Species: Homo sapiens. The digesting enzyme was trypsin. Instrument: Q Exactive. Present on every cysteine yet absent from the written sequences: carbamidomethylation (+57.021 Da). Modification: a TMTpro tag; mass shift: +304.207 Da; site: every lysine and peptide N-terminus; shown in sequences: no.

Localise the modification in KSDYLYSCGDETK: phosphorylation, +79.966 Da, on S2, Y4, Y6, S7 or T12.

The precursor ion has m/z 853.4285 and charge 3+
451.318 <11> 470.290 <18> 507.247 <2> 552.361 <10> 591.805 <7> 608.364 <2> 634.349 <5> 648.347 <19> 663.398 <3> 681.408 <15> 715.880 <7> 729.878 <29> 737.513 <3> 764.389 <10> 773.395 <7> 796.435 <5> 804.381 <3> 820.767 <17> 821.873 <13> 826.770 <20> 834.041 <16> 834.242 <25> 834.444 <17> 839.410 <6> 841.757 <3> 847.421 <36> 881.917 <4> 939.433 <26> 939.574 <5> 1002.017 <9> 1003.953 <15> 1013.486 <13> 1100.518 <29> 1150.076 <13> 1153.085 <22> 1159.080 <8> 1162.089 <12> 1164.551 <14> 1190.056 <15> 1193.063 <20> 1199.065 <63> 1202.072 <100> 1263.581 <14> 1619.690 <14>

b3^2 at 470.290, b3 at 939.574 and y10 at 1619.690 will fit Y4 but will not fit S2. ion(s): b4^2 at 591.805, b5^2 at 648.347 and y8 at 1263.581 | fits: Y4 | does not fit: Y6. On the basis of b5^2 at 648.347, b6^2 at 729.878 and y7 at 1100.518, the site that fits is Y4, not S7. Site = Y4; peptide = KSDY[+79.9663]LYSCGDETK.

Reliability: 99%
Peak assignments: 451.318 is y1; 470.290 is b3^2; 507.247 is y6^2; 552.361 is y2; 591.805 is b4^2; 648.347 is b5^2; 663.398 is y3-H2O; 681.408 is y3; 729.878 is b6^2; 737.513 is b1; 764.389 is b7-H2O^2; 773.395 is b7^2; 796.435 is y4; 820.767 is precursor-H3PO4^3; 847.421 is precursor-H2O^3; 881.917 is b9^2; 939.433 is b10^2; 939.574 is b3; 1003.953 is b11^2; 1013.486 is y6; 1100.518 is y7; 1263.581 is y8; 1619.690 is y10